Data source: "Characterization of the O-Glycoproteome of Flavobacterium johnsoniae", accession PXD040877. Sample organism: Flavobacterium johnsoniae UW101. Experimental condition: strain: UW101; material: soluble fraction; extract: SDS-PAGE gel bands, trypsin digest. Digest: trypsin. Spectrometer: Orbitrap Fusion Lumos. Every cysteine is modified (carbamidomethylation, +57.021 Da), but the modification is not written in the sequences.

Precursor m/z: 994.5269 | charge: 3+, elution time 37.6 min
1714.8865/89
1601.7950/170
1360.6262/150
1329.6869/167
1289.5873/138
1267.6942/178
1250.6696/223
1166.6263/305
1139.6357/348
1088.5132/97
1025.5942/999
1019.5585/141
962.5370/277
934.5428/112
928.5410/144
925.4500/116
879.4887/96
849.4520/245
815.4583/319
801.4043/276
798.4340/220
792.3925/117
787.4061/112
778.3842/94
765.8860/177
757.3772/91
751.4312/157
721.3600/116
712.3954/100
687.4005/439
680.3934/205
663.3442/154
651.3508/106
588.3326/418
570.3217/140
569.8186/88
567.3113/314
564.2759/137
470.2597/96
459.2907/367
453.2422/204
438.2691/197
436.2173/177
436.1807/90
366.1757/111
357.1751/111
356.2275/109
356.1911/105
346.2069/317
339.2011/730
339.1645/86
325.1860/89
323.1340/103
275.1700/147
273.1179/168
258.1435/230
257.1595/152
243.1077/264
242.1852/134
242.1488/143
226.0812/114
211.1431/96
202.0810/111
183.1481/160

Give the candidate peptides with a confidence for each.
LKNQLDHLGFYSNAIQNPLQVELAQK
Assignment confidence: 0.99

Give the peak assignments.
183.1481 internal PL-CO, 202.0810 internal SN, 211.1431 internal PL, 242.1488 internal QL, 242.1852 b2, 243.1077 internal NQ, 257.1595 y2-H2O, 258.1435 y2-NH3, 273.1179 internal SNA, 275.1700 y2, 325.1860 internal NPL, 339.2011 b3-NH3, 346.2069 y3, 356.1911 internal NQL, 356.2275 b3, 357.1751 internal QLD, 366.1757 internal LDH, 436.1807 internal YSNA, 438.2691 internal PLQV, 453.2422 internal IQNP, 459.2907 y4, 470.2597 internal LQVE, 567.3113 internal PLQVE, 570.3217 y10^2, 588.3326 y5, 680.3934 internal PLQVEL, 687.4005 y6, 712.3954 b6, 757.3772 b13-NH3^2, 765.8860 b13^2, 792.3925 b14-H2O^2, 798.4340 y7-NH3, 801.4043 b14^2, 815.4583 y7, 849.4520 b7, 928.5410 y8, 934.5428 a8, 962.5370 b8, 1019.5585 b9, 1025.5942 y9, 1139.6357 y10, 1166.6263 b10, 1250.6696 y11-NH3, 1267.6942 y11, 1329.6869 b11, 1601.7950 b14, 1714.8865 b15

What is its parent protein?
Aminotransferase (Fjoh_3433, A5FEC5), residues 53 to 78.

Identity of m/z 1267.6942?
It is y11 at m/z 1267.6942: the last 11 residues (QNPLQVELAQK), charge 1+.

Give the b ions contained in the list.
b2, b3, b6, b7, b8, b9, b10, b11, b13, b14 and b15.